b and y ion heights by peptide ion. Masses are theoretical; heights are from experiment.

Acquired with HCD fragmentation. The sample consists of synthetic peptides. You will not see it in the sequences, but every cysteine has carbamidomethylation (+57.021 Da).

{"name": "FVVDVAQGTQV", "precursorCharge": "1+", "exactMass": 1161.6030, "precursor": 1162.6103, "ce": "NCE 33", "msms": [[461.239, 100, "b4+"], [247.144, 66, "b2+"], [532.273, 47, "y5+"], [560.308, 29, "b5+"], [631.345, 18, "b6+"], [346.213, 15, "b3+"], [246.145, 14, "y2+"], [603.310, 7, "y6+"], [759.404, 6, "b7+"], [816.425, 5, "b8+"], [404.214, 4, "y4+"], [347.193, 3, "y3+"]]}

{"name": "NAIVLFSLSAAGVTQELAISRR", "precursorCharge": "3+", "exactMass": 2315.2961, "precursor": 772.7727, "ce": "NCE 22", "msms": [[1009.573, 100, "y19++"], [960.039, 64, "y18++"], [299.171, 57, "b3+"], [903.497, 41, "y17++"], [829.963, 35, "y16++"], [398.240, 29, "b4+"], [729.905, 21, "y14++"], [1066.115, 18, "y20++"], [786.447, 17, "y15++"], [186.087, 16, "b2+"], [686.389, 15, "y13++"], [511.324, 14, "b5+"], [650.870, 9, "y12++"], [615.352, 8, "y11++"], [175.119, 4, "y1+"]]}

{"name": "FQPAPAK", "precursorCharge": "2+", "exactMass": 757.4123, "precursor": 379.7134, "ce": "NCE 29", "msms": [[315.203, 100, "y3+"], [483.293, 57, "y5+"], [276.134, 15, "b2+"], [147.113, 15, "y1+"], [386.240, 15, "y4+"], [218.150, 7, "y2+"], [242.150, 4, "y5++"]]}

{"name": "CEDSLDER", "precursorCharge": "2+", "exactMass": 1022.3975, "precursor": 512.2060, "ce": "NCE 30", "msms": [[734.332, 100, "y6+"], [619.305, 47, "y5+"], [304.162, 30, "y2+"], [290.081, 28, "b2+"], [419.188, 26, "y3+"], [863.374, 23, "y7+"], [532.273, 21, "y4+"], [175.119, 16, "y1+"], [405.107, 16, "b3+"], [492.139, 3, "b4+"]]}